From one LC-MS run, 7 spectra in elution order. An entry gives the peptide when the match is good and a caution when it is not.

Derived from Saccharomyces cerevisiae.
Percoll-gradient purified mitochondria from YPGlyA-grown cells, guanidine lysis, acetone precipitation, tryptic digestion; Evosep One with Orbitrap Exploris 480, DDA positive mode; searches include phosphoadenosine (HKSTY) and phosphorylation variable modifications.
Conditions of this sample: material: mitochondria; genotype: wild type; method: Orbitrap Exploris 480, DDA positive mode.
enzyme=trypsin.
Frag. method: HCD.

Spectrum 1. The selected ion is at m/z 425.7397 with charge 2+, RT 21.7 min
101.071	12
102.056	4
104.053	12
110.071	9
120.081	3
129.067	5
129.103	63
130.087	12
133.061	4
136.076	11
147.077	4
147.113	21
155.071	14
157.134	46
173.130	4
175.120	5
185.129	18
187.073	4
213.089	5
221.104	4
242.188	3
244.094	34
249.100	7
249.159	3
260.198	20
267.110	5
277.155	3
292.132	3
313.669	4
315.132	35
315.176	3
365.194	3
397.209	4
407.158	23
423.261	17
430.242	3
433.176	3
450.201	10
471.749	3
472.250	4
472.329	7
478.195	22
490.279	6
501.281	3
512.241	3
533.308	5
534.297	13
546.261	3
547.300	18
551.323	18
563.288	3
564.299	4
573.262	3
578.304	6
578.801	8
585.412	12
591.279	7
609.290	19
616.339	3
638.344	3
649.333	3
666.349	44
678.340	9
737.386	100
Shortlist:
1. IADQYLK, probability 99%
Calculated mass: 849.4596 Da
Share of listed intensity explained: 70%
Bonds covered: 6 of 6
Stretches of unproven order: none
Matched peaks:
147.113 → y1
260.198 → y2
423.261 → y3
551.323 → y4
666.349 → y5
737.386 → y6
185.129 → b2
591.279 → b5
129.103 → y1-H2O
130.087 → y1-NH3
242.188 → y2-H2O
533.308 → y4-H2O
534.297 → y4-NH3
157.134 → a2
563.288 → a5
187.073 → internal AD
244.094 → internal DQ
249.159 → internal YL-CO
277.155 → internal YL
292.132 → internal QY
315.132 → internal ADQ
407.158 → internal DQY
478.195 → internal ADQY
101.071 → imm. Q
136.076 → imm. Y

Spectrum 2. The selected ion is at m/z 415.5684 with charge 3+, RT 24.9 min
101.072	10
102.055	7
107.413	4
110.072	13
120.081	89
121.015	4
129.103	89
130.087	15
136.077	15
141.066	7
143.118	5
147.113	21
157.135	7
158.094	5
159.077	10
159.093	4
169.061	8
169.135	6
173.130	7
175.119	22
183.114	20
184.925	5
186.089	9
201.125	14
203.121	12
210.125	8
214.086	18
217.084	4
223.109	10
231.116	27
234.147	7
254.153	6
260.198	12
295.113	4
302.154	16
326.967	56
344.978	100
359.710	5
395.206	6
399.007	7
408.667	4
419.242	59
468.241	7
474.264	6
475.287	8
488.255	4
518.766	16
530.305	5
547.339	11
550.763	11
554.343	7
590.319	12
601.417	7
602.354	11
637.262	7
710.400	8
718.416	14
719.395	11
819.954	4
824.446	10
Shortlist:
1. ANLDIKDIQSK, probability 90%
Calculated mass: 1243.6772 Da
Share of listed intensity explained: 22%
Bonds covered: 6 of 10
Stretches of unproven order: A1-N2, L3-I5, I8-Q9
Matched peaks:
147.113 → y1
234.147 → y2
475.287 → y4
590.319 → y5
718.416 → y6
359.710 → y6++
530.305 → y9++
186.089 → b2
129.103 → y1-H2O
130.087 → y1-NH3
169.061 → b2-NH3
158.094 → a2
101.072 → imm. Q

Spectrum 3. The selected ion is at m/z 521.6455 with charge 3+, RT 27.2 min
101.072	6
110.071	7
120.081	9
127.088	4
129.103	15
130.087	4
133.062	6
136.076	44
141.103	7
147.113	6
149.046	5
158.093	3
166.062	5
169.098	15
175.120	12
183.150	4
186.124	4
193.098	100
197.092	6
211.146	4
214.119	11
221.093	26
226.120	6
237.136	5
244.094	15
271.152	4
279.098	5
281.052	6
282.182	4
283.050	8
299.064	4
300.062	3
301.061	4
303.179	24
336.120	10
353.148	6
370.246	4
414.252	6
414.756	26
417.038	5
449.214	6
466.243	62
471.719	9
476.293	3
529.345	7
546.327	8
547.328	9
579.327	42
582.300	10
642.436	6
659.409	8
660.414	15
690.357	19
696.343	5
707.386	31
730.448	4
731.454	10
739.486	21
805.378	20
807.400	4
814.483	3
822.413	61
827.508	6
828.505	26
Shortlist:
1. RNPVDNKPLIAGLR, probability 90%
Calculated mass: 1561.9053 Da
Share of listed intensity explained: 9%
Bonds covered: 7 of 13
Stretches of unproven order: R1-N2, P3-D5, I10-L13
Matched peaks:
175.120 → y1
529.345 → y5
642.436 → y6
739.486 → y7
370.246 → y7++
271.152 → b2
582.300 → b5
696.343 → b6
158.093 → y1-NH3

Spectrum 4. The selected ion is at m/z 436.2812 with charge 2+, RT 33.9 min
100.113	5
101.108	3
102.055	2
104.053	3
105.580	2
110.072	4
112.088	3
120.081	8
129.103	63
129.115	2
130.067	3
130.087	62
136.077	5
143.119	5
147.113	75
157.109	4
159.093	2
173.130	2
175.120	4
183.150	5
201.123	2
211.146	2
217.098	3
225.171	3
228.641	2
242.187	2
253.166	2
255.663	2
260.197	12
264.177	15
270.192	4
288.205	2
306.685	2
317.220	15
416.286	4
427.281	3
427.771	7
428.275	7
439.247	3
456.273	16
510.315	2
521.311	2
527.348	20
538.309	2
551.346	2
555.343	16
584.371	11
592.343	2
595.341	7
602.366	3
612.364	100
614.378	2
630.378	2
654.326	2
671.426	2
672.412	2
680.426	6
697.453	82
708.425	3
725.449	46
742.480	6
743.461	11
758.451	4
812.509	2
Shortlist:
1. RLWVGLK, probability 99%
Calculated mass: 870.5440 Da
Share of listed intensity explained: 82%
Bonds covered: 5 of 6
Stretches of unproven order: R1-L2
Matched peaks:
147.113 → y1
260.197 → y2
317.220 → y3
416.286 → y4
602.366 → y5
270.192 → b2
456.273 → b3
555.343 → b4
612.364 → b5
306.685 → b5++
725.449 → b6
129.103 → y1-H2O
130.087 → y1-NH3
242.187 → y2-H2O
253.166 → b2-NH3
439.247 → b3-NH3
538.309 → b4-NH3
595.341 → b5-NH3
708.425 → b6-NH3
129.115 → a1
428.275 → a3
527.348 → a4
584.371 → a5
697.453 → a6
427.281 → precursor-H2O++
427.771 → precursor-NH3++
101.108 → imm. K
112.088 → imm. R-NH3
159.093 → imm. W

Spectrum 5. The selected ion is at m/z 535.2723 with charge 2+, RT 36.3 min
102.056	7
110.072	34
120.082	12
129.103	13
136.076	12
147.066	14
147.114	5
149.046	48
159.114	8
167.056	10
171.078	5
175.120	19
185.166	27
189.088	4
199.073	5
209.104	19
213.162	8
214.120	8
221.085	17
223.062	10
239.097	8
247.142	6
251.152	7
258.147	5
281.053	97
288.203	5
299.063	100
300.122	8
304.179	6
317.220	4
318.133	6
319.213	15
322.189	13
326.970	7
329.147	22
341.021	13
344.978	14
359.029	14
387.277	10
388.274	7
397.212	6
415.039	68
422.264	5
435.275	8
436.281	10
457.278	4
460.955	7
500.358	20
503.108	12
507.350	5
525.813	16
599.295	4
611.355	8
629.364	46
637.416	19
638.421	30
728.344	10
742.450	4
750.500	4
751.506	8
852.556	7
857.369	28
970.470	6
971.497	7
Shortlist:
1. VLEEYNFR, probability 90%
Calculated mass: 1068.5240 Da
Share of listed intensity explained: 12%
Bonds covered: 6 of 7
Stretches of unproven order: Y5-N6
Matched peaks:
175.120 → y1
322.189 → y2
599.295 → y4
728.344 → y5
970.470 → y7
213.162 → b2
304.179 → y2-H2O
185.166 → a2
102.056 → imm. E
120.082 → imm. F
136.076 → imm. Y

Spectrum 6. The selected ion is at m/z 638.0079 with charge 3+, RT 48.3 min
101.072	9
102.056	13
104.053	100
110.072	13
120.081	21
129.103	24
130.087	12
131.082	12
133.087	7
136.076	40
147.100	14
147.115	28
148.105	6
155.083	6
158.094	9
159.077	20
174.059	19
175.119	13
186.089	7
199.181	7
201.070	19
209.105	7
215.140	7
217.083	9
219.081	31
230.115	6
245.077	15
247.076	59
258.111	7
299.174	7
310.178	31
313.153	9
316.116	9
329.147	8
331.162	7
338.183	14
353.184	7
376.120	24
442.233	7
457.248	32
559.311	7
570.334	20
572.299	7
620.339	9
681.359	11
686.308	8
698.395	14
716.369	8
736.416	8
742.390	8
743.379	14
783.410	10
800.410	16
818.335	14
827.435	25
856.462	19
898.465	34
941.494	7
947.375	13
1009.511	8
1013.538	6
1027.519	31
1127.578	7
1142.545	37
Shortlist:
1. SAATILEVNNVEVIM[Oxidation]HR, probability 99%
Calculated mass: 1910.9884 Da
Share of listed intensity explained: 24%
Bonds covered: 8 of 16
Stretches of unproven order: S1-A2, I5-V8, E12-V13, I14-H16
Matched peaks:
175.119 → y1
572.299 → y4
800.410 → y6
1127.578 → y9
159.077 → b2
230.115 → b3
331.162 → b4
1013.538 → b10
158.094 → y1-NH3
736.416 → y6-CH4SO
313.153 → b4-H2O
131.082 → a2
442.233 → internal NVEV
102.056 → imm. E
104.053 → imm. M
110.072 → imm. H
Looks chimeric with: MDEAEQLFYK (2+), giving y1 147.115, b2 247.076, y2 310.178, b3 376.120, y3 457.248, y4 570.334, y5 698.395, y6 827.435, y7 898.465, y8 1027.519, y9 1142.545

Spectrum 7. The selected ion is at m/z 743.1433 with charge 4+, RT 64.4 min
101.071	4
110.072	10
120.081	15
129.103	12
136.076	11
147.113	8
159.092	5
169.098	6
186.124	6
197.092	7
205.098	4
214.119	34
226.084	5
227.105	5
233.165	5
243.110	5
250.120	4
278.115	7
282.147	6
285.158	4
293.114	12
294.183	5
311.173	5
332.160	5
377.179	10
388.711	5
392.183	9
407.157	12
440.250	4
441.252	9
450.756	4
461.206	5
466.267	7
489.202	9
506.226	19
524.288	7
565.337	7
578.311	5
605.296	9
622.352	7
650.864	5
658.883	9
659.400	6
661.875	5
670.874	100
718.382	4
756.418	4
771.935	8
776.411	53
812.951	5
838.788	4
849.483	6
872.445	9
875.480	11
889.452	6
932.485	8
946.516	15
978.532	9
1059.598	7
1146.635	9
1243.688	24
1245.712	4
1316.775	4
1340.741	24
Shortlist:
1. QNITAFAHEQSSIPEPLKESIFNQLK, probability 60%
2. none of these, probability 40%
Matched peaks:
147.113 → y1
849.483 → y7
978.532 → y8
1316.775 → y11
658.883 → y11++
771.935 → y13++
243.110 → b2
129.103 → y1-H2O
226.084 → b2-NH3
605.296 → b11-H2O++
101.071 → a1
110.072 → imm. H
120.081 → imm. F